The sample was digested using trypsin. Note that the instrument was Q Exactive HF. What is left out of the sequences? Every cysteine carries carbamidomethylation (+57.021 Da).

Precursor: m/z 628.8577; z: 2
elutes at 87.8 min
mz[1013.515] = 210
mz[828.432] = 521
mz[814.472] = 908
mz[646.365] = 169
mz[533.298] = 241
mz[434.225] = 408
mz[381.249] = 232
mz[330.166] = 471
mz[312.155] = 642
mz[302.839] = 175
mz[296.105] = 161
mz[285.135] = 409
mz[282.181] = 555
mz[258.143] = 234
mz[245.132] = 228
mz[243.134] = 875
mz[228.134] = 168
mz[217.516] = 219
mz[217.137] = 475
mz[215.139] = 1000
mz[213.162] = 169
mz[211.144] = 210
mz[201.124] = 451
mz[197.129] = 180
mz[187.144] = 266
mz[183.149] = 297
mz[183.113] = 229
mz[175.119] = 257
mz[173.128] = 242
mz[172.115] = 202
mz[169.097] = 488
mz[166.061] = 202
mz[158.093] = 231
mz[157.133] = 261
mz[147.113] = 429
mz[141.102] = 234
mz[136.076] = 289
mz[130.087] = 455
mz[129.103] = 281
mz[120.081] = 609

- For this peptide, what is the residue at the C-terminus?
  K, lysine.

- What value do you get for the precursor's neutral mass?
  (m/z − 1.00728) × 2 = 1255.701 Da.

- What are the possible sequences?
  1) IESLPALVASEK	99%

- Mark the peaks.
  y1-H2O+ (129.103), y1-NH3+ (130.087), int(PA-CO) (141.102), y1+ (147.113), int(PA) (169.097), int(SL-CO) (173.128), int(SL-H2O) (183.113), int(LP-CO) (183.149), int(SL) (201.124), int(LP) (211.144), int(LV) (213.162), a2+ (215.139), b2+ (243.134), y2-H2O+ (258.143), int(LPA) (282.181), b3-H2O+ (312.155), b3+ (330.166), int(PALV) (381.249), y4+ (434.225), y5+ (533.298), y8+ (814.472)

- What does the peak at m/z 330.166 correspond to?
  m/z 330.166 is labelled b3+, which refers to the first 3 residues (IES), charge 1+.